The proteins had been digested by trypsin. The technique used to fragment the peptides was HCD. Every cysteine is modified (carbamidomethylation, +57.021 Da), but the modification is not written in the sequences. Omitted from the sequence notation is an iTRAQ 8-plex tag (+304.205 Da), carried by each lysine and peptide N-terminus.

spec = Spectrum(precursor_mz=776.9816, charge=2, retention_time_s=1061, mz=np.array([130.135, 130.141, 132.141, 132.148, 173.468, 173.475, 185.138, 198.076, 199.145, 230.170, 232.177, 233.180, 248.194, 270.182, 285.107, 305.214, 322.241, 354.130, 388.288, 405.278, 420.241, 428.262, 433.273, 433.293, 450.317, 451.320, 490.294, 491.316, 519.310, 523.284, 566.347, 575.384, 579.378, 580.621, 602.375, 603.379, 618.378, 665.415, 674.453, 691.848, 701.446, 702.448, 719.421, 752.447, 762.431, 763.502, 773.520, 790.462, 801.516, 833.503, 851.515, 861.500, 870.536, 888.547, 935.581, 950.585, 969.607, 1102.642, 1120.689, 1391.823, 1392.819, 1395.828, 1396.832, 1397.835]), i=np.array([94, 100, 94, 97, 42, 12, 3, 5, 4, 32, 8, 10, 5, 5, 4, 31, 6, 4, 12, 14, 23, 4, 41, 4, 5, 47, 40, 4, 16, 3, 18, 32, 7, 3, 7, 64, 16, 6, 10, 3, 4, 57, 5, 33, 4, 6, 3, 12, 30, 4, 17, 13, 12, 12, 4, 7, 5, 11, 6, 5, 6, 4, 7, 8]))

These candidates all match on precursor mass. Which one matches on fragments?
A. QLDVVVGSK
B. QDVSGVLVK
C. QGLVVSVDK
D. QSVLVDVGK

Select C (QGLVVSVDK).

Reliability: 99%
Peaks accounted for:
451.320,y_1
566.347,y_2
665.415,y_3
752.447,y_4
851.515,y_5
950.585,y_6
1120.689,y_8
433.273,b_1
490.294,b_2
603.379,b_3
702.448,b_4
801.516,b_5
888.547,b_6
1102.642,b_8
833.503,y_5-H2O
870.536,b_6-H2O
969.607,b_7-H2O
405.278,a_1
575.384,a_3
674.453,a_4
773.520,a_5
270.182,int(GLV)
305.214,cleaved tag